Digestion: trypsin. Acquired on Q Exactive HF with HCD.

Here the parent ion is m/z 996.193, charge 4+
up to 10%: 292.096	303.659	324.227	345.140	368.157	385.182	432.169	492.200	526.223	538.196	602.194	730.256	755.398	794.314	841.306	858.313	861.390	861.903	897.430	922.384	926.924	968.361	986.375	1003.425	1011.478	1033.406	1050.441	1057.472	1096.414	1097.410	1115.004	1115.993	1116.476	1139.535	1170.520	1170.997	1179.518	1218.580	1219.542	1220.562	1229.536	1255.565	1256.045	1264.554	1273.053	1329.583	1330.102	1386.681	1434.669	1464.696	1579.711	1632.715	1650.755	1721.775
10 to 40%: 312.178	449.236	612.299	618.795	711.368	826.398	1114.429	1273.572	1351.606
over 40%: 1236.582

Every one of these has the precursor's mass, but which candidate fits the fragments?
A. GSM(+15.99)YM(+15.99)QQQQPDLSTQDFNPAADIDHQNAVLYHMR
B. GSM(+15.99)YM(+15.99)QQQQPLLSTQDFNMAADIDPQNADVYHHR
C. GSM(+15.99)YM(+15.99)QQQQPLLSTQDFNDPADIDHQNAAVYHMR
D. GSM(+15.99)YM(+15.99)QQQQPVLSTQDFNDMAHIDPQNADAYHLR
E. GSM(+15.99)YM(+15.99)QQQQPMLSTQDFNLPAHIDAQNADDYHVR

B: GSM(+15.99)YM(+15.99)QQQQPLLSTQDFNMAADIDPQNADVYHHR.

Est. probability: 99%
Assigned peaks: 292.096 = b(3); 312.178 = y(2); 324.227 = int(PLL); 345.140 = int(TQD); 385.182 = int(QQQ); 432.169 = int(STQD); 449.236 = y(3); 526.223 = int(PQNAD); 538.196 = b(5)-CH4SO; 602.194 = b(5); 612.299 = y(4); 618.795 = y(10)^2+; 711.368 = y(5); 730.256 = b(6); 794.314 = b(7)-CH4SO; 826.398 = y(6); 858.313 = b(7); 861.390 = y(15)^2+; 897.430 = y(7); 926.924 = y(16)^2+; 968.361 = b(8)-H2O; 986.375 = b(8); 1011.478 = y(8); 1057.472 = y(18)^2+; 1096.414 = b(9)-H2O; 1097.410 = b(9)-NH3; 1114.429 = b(9); 1115.004 = y(19)^2+; 1139.535 = y(9); 1170.520 = y(20)-NH3^2+; 1218.580 = y(10)-H2O; 1219.542 = y(10)-NH3; 1229.536 = y(21)^2+; 1236.582 = y(10); 1264.554 = y(22)-NH3^2+; 1273.053 = y(22)^2+; 1329.583 = y(23)^2+; 1351.606 = y(11); 1434.669 = y(25)^2+; 1464.696 = y(12); 1579.711 = y(13); 1650.755 = y(14); 1721.775 = y(15)